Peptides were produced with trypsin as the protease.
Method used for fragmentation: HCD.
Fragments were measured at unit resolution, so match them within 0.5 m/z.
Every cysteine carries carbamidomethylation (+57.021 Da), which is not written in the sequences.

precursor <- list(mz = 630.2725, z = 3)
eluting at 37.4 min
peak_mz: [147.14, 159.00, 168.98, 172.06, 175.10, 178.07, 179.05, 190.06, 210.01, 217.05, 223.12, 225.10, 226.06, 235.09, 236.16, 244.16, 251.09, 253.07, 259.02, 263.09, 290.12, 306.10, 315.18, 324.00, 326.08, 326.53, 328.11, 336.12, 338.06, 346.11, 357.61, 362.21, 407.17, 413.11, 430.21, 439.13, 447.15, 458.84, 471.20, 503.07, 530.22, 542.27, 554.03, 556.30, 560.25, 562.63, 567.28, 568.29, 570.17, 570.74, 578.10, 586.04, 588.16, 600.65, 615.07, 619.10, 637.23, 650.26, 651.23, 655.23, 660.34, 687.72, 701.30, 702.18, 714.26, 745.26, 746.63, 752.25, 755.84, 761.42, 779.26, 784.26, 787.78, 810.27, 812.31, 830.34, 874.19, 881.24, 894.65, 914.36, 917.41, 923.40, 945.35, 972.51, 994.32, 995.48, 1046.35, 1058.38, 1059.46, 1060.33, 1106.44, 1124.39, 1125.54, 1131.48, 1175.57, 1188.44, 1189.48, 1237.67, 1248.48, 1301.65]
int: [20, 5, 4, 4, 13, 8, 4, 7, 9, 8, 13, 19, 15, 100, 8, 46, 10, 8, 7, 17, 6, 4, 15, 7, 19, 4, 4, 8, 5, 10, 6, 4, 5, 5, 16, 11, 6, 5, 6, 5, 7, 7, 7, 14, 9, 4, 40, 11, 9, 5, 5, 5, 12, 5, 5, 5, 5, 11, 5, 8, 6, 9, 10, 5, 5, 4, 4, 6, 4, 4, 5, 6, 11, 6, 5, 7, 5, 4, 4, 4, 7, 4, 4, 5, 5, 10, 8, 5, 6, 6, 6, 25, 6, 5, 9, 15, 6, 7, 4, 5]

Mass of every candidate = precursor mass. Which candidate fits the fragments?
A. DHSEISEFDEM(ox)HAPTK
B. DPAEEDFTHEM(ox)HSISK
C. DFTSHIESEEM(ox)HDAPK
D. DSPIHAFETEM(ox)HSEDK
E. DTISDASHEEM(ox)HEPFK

C
b and y ions that find a matching peak: 7 for A, 4 for B, 22 for C, 3 for D and 3 for E.

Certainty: confident
What each peak is:
147.14 → y1
235.09 → a2
244.16 → y2
263.09 → b2
315.18 → y3
336.12 → a3
346.11 → b3-H2O
430.21 → y4
530.22 → y9(2+)
560.25 → a5
567.28 → y5
568.29 → y5 13C
570.17 → b5-H2O
588.16 → b5 or b10(2+)
701.30 → b6
702.18 → b6 13C
714.26 → y6
787.78 → b13(2+)
812.31 → b7-H2O
830.34 → b7
917.41 → b8
972.51 → y8
1046.35 → b9
1059.46 → y9
1175.57 → b10
1188.44 → y10
1189.48 → y10 13C
1301.65 → y11